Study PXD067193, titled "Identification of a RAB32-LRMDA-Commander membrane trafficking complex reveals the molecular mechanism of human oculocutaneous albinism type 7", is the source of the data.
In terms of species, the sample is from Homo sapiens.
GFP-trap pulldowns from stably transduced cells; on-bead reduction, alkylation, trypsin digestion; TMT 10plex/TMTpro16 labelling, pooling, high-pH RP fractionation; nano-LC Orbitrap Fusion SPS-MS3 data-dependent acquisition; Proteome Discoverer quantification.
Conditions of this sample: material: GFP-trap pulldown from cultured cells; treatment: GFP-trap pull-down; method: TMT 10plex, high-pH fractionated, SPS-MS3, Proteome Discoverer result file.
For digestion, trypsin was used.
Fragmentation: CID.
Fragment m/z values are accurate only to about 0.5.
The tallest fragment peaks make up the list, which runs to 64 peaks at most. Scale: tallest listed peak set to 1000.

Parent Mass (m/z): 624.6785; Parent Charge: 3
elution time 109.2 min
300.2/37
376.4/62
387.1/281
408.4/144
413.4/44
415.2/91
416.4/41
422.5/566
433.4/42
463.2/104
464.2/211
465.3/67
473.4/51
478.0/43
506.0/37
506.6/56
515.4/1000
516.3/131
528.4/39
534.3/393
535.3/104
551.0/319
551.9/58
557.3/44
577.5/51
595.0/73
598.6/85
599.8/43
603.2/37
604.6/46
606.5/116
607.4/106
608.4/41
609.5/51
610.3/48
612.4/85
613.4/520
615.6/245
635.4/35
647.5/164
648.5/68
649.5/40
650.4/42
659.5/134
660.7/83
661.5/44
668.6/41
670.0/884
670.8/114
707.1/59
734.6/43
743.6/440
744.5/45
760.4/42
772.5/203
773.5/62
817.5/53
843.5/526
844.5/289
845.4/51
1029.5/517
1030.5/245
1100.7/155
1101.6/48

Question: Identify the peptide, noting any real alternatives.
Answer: DK[TMT6plex]WLAPDGLIFPDR 99%

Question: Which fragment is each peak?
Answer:
y4	534.3
y5	647.5
y6	760.4
y7	817.5
y9	1029.5
y9²⁺	515.4
y10	1100.7
y10²⁺	551.0
b2	473.4
b3	659.5
b4	772.5
b5	843.5
b5²⁺	422.5
b7²⁺	528.4
b9²⁺	613.4
b10²⁺	670.0
b11²⁺	743.6
y11-H2O²⁺	598.6
y3 or b4²⁺	387.1
y4 M+1	535.3
y5 M+1	648.5
b4 M+1	773.5
b5 M+1	844.5
y9 M+1	1030.5
y10 M+1	1101.6